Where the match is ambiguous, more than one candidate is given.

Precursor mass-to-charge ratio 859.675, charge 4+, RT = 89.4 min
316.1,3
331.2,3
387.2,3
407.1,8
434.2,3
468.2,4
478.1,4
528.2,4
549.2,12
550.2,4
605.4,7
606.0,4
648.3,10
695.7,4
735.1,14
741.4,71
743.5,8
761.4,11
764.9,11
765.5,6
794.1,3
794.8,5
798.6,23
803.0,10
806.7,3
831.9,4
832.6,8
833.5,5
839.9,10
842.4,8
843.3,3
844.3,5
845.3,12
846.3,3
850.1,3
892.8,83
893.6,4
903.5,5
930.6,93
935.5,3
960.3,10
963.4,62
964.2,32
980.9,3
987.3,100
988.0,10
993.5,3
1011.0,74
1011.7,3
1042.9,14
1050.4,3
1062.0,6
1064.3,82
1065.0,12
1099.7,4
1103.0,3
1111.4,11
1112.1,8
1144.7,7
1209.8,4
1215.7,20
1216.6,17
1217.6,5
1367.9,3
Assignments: 331.2 (y3), 407.1 (b3), 468.2 (y4), 478.1 (b4), 549.2 (b5), 550.2 (b5 M+1), 648.3 (b6), 741.4 (y19^3), 743.5 (y6), 761.4 (b7), 764.9 (y20^3), 832.6 (b8), 833.5 (b8 M+1), 842.4 (y7), 843.3 (y7 M+1), 845.3 (y22^3), 892.8 (y24^3), 903.5 (b9), 930.6 (y25^3), 935.5 (y16-H2O^2), 963.4 (y26^3), 987.3 (y27^3), 1011.0 (y28^3), 1042.9 (y18^2), 1064.3 (y29^3), 1111.4 (y19^2), 1144.7 (b11), 1215.7 (b12), 1216.6 (b12 M+1)
Peptide candidates:
  DMC(+57.02)AAVLAAQLAHPVQWIDVMDSAVFQHGVR, probability 99%
PTMs: carbamidomethylation on C3; Matched intensity: 76%; Protein match: [acyl-carrier-protein] S-malonyltransferase (Tb09.211.3020, Q38DK4); Location: 472-502; Organism: Trypanosoma brucei; Order not shown by the fragments: D1-M2, Q10-L11, P14-A24, F26-Q27, G29-R31

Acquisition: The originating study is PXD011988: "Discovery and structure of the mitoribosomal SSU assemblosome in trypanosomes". This one is from Trypanosoma brucei brucei TREU927. Affinity-purified small subunit assembly intermediate of the Trypanosoma brucei mitochondrial ribosome was analysed by LC-MS/MS to inventory mitoribosomal proteins and maturation factors. The inventory supported a cryo-EM structure. No comparison groups are designed. Sample details: strain: TREU927; material: affinity-purified mitoribosomal small subunit assembly intermediate. For digestion, trypsin was used. Data acquired on LTQ Orbitrap Elite. Low-resolution MS/MS; allow 0.5 m/z on fragment masses.